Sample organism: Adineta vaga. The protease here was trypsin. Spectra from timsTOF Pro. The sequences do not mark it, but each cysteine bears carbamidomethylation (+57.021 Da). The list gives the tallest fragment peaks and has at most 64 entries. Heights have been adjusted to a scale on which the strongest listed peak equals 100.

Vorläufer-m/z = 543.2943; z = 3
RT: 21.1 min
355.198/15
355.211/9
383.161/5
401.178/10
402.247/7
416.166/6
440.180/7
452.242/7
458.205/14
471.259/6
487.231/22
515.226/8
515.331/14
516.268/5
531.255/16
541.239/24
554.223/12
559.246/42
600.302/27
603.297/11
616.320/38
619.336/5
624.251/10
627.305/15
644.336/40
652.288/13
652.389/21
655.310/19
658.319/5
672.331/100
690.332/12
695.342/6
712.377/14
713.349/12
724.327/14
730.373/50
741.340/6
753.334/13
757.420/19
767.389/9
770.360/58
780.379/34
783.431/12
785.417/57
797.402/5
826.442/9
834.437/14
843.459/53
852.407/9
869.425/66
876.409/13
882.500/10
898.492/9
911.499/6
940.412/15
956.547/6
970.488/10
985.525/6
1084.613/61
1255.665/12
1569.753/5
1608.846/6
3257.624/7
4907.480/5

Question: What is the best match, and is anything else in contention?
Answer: REDGTLIINKDEPK - 0.99

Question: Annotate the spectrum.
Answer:
| m/z | ion |
|---|---|
| 672.331 | b6 |
| 785.417 | b7 |
| 843.459 | y7 |
| 730.373 | y6 |
| 559.246 | b5 |
| 644.336 | a6 |
| 541.239 | b5-18 |
| 655.310 | b6-17 |
| 757.420 | a7 |
| 531.255 | a5 |
| 355.198 | y3-18 |
| 458.205 | b4 |
| 1255.665 | b11 |
| 713.349 | y6-17 |
| 401.178 | b3 |
| 898.492 | b8 |
| 471.259 | int(INKD) |
| 956.547 | y8 |
| 619.336 | b11-18^2+ |
Likely also present: TTVMHLVQR (2+), giving y3 402.247, y4 515.331, y5 652.389, y6 783.431, y7 882.500